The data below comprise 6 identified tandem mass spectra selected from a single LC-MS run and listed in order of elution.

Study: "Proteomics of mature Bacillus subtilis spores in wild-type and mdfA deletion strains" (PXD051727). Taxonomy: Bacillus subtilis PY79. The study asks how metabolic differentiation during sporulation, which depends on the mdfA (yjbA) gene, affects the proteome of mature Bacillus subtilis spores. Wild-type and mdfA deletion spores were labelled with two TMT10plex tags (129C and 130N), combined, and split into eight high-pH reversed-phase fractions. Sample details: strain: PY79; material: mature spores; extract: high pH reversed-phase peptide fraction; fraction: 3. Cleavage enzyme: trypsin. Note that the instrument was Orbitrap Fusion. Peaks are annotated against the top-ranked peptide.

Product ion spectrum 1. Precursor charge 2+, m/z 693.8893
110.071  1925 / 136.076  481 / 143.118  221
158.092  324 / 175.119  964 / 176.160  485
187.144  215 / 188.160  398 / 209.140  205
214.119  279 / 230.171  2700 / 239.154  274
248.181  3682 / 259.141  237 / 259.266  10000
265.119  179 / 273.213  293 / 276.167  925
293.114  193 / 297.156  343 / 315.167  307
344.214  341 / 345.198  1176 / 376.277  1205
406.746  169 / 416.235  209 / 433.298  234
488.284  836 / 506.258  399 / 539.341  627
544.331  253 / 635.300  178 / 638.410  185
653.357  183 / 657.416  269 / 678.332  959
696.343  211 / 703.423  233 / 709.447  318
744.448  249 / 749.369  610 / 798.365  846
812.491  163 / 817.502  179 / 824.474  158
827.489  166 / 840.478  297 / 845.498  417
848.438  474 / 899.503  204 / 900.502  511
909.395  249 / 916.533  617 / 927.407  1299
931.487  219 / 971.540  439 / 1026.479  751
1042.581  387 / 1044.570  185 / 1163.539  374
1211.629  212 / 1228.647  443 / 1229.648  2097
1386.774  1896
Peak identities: 376.277: y1 +K(tmt), 539.341: y2 +Y, 638.410: y3 +V, 709.447: y4 +A, 824.474: y5 +D, 971.540: y6 +F, 1042.581: y7 +A, 345.198: b1 +(tmt)-N(deam), 416.235: b2 +A, 678.332: b4 +FD, 749.369: b5 +A, 848.438: b6 +V, 1386.774: prec, 136.076: imm. Y, 230.171: cleaved tag
Peptide: (tmt)-N(deam)AFDAVYK(tmt)
Certainty: near certain
Other possibilities: none close
Explained intensity: 26%
Observed mass: 1385.764 Da
Order not shown by the fragments: none

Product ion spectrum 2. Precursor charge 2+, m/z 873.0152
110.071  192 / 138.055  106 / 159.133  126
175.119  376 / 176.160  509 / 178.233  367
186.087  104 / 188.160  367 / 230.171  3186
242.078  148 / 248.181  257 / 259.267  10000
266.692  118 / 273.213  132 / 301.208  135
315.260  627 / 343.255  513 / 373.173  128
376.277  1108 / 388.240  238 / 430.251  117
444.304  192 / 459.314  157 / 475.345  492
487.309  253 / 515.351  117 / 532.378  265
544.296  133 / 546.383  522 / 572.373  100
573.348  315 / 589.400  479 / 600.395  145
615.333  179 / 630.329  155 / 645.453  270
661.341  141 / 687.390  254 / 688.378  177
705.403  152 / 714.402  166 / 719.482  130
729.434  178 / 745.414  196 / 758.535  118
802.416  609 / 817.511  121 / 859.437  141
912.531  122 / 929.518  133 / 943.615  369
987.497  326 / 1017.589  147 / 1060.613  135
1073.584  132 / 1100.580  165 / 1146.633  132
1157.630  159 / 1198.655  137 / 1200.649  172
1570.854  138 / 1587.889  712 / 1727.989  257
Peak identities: 376.277: y1 +K(tmt), 475.345: y2 +V, 546.383: y3 +A, 645.453: y4 +V, 758.535: y5 +L, 943.615: y7 +GQ, 343.255: b1 +(tmt)-I, 444.304: b2 +T, 573.348: b3 +E, 687.390: b4 +N, 802.416: b5 +N(deam), 859.437: b6 +G, 987.497: b7 +Q, 1100.580: b8 +L, 315.260: a1, 230.171: cleaved tag
Peptide: (tmt)-ITENN(deam)GQLVAVK(tmt)
Certainty: very likely
Other possibilities: none close
Explained intensity: 33%
Observed mass: 1744.016 Da
Order not shown by the fragments: none

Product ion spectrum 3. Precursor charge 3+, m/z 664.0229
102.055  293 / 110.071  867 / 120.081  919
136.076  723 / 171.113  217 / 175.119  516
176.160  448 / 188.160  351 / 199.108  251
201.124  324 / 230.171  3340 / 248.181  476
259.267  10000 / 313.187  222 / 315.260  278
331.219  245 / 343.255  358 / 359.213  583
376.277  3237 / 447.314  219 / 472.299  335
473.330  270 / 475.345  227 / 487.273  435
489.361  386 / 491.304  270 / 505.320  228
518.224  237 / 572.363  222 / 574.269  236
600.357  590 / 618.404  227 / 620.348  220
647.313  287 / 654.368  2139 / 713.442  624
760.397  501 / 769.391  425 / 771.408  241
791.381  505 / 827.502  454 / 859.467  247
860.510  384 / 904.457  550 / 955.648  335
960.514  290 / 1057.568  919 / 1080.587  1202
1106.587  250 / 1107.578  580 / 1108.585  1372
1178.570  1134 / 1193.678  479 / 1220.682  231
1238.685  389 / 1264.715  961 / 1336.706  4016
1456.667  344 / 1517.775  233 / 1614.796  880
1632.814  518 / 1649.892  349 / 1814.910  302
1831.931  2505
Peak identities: 376.277: y1 +K(tmt), 491.304: y2 +D, 654.368: y3 +Y, 791.381: y4 +D(na), 904.457: y5 +I, 359.213: b1 +(tmt)-E, 487.273: b2 +Q, 600.357: b3 +L, 713.442: b4 +I, 860.510: b5 +F, 1336.706: b9, 1614.796: b11 +YD, 331.219: a1, 572.363: a3, 102.055: imm. E, 120.081: imm. F, 136.076: imm. Y, 230.171: cleaved tag
Peptide: (tmt)-EQLIFPEIDYDK(tmt) + a sodium ion in place of a proton (+21.982 Da) (site open)
Certainty: very likely
Other possibilities: none close
Observed mass: 1989.047 Da

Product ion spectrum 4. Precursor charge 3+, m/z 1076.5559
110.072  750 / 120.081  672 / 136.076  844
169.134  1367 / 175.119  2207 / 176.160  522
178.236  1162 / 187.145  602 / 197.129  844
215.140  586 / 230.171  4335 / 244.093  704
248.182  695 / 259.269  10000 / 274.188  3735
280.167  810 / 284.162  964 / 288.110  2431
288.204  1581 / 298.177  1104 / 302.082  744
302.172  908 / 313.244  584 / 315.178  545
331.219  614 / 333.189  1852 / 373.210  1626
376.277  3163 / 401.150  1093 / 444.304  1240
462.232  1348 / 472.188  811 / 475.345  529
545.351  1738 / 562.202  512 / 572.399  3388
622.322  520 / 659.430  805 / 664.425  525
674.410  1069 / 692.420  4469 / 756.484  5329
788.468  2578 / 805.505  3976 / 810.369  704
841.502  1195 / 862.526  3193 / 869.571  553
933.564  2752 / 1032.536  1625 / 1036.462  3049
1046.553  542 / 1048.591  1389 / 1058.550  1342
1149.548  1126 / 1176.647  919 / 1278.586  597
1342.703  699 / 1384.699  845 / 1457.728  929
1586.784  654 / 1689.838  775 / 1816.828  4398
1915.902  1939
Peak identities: 175.119: y1 +R, 274.188: y2 +V, 810.369: y6, 1036.462: y8 +PE, 1149.548: y9 +L, 1278.586: y10 +E, 331.219: b1 +(tmt)-T, 444.304: b2 +I, 545.351: b3 +T, 692.420: b4 +F, 805.505: b5 +I, 862.526: b6 +G, 933.564: b7 +A, 1048.591: b8 +N(deam), 1176.647: b9 +Q, 674.410: b4-H2O, 664.425: a4, 244.093: int(GAN(deam)), 280.167: int(PVT-H2O), 298.177: int(PVT), 120.081: imm. F, 136.076: imm. Y, 230.171: cleaved tag
Peptide: (tmt)-TITFIGAN(deam)QM(ox)TLPVTLELPEEEYDVR picked at isotope +2
Certainty: very likely
Other possibilities: none close
Explained intensity: 40%
Observed mass: 3226.646 Da (M+2 peak)
Order not shown by the fragments: M10-L16, P19-E20, E21-D24

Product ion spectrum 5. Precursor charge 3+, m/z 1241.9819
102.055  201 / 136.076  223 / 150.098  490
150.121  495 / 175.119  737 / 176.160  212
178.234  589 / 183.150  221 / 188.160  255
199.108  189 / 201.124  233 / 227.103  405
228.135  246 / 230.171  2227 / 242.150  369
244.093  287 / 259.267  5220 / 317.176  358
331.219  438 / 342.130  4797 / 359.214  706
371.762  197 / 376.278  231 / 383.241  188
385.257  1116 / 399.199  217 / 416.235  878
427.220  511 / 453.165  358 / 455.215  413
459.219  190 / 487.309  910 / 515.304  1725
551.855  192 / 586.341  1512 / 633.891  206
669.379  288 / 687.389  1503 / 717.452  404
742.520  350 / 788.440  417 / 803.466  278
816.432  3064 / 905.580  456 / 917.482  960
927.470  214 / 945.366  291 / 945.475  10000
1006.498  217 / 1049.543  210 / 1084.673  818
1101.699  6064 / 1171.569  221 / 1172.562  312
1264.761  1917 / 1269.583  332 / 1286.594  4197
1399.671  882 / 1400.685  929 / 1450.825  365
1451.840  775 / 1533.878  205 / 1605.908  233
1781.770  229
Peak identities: 175.119: y1 +R, 385.257: y3 +PI, 742.520: y4 +K(tmt), 371.762: y4^2, 905.580: y5 +Y, 1101.699: y7 +PV, 1264.761: y8 +Y, 359.214: b1 +(tmt)-E, 416.235: b2 +G, 515.304: b3 +V, 586.341: b4 +A, 687.389: b5 +T, 816.432: b6 +E, 945.475: b7 +E, 1171.569: b9 +PE, 1286.594: b10 +D, 1399.671: b11 +I, 1084.673: y7-NH3, 1533.878: y10-CH4SO, 669.379: b5-H2O, 927.470: b7-H2O, 331.219: a1, 487.309: a3, 788.440: a6, 917.482: a7, 199.108: int(EP-CO), 227.103: int(EP), 228.135: int(VQ), 242.150: int(IQ), 244.093: int(QD), 342.130: int(PED), 455.215: int(PEDI), 717.452: int(PVYK(tmt)), 102.055: imm. E, 136.076: imm. Y, 230.171: cleaved tag, 1400.685: b11 isotope
Peptide: (tmt)-EGVATEEPEDIIQAVQDAM(ox)WYPVYK(tmt)PIR picked at isotope +2
Certainty: very likely
Other possibilities: none close
Explained intensity: 79%
Observed mass: 3722.924 Da (M+2 peak)
Order not shown by the fragments: P8-E9, I12-W20, P22-V23, P26-I27

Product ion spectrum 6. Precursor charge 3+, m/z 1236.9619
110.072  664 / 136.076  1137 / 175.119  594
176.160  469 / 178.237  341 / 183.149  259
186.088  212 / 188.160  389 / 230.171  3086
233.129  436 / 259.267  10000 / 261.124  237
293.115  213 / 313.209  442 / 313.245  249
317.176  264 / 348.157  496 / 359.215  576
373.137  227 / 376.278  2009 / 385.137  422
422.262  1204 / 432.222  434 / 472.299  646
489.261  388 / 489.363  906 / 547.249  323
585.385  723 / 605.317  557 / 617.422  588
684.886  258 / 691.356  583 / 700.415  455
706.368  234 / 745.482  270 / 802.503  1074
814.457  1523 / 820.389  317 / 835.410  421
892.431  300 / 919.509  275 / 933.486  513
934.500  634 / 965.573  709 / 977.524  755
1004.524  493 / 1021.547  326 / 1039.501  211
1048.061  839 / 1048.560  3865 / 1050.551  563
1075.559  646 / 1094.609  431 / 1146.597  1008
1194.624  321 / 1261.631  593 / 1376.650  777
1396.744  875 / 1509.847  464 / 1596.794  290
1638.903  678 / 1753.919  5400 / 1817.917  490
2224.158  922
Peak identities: 376.278: y1 +K(tmt), 489.363: y2 +I, 617.422: y3 +Q, 745.482: y4 +Q, 802.503: y5 +G, 965.573: y6 +Y, 1094.609: y7 +E, 1817.917: b11, 1396.744: y19-NH3^2, 605.317: b3-CH4SO, 706.368: b4-CH4SO, 835.410: b5-CH4SO, 892.431: b6-CH4SO, 1039.501: b7-CH4SO, 1509.847: b9-CH4SO, 1753.919: b11-CH4SO, 2224.158: b15-CH4SO, 136.076: imm. Y, 230.171: cleaved tag
Peptide: (tmt)-M(ox)YETEGFK(tmt)LEDILDEYYEYGQQIK(tmt) picked at isotope +1
Certainty: very likely
Other possibilities: none close
Explained intensity: 36%
Observed mass: 3707.864 Da (M+1 peak)
Order not shown by the fragments: M1-D11, I12-Y17